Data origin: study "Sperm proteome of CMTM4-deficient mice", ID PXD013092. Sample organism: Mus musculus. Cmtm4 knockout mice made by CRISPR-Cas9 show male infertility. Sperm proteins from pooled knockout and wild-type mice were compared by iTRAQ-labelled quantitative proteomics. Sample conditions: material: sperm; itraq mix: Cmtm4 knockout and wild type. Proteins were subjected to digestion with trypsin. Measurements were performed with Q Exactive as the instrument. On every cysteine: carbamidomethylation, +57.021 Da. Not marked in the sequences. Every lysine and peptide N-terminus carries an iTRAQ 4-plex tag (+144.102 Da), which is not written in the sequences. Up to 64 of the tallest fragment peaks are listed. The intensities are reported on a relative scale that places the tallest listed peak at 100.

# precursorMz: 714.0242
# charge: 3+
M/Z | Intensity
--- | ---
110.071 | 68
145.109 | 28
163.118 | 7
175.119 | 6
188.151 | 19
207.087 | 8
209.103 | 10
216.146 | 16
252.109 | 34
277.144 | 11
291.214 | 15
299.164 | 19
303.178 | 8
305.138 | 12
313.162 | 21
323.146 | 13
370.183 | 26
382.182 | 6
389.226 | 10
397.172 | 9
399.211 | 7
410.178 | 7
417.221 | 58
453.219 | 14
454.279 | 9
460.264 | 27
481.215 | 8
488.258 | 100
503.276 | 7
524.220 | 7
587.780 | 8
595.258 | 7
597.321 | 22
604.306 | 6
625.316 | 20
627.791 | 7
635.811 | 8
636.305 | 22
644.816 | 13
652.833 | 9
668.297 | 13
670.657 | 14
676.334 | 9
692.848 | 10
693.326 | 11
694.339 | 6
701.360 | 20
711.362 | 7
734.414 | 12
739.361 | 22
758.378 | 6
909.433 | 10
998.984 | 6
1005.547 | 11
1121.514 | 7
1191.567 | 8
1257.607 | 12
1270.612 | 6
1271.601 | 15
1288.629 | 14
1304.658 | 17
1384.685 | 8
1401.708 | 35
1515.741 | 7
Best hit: ASNAHNPPSDRDKESNI
Probability correct: 99%
Alternatives: none in contention
PTMs: only the fixed ones; Chemical formula: C82[13C]6H142N28[15N]2O32; Calculated mass: 2139.0548 Da; Precursor mass error: -1.9 ppm; Cleavages seen: 10 of 16; Precursor neutral mass: 2139.051 Da; Order not shown by the fragments: S9-D10, R11-D12, K13-I17
Interpreted peaks:
110.071: imm. H
145.109: whole tag
188.151: a1+
209.103: AH internal
216.146: b1+
252.109: HN internal
303.178: b2+
313.162: b5++
323.146: NAH internal
370.183: b6++
389.226: a3+
397.172: PPSD internal
399.211: b3-H2O+
410.178: SNAH internal
417.221: b3+
460.264: a4+
488.258: b4+
503.276: y7++
597.321: a5+
604.306: y9++
625.316: b5+
652.833: y10++
668.297: PPSDRD internal
692.848: y11-NH3++
701.360: y11++
711.362: a6+
734.414: y5+
739.361: b6+
758.378: y12++
1005.547: y7+
1304.658: y10+
1384.685: y11-NH3+
1401.708: y11+
1515.741: y12+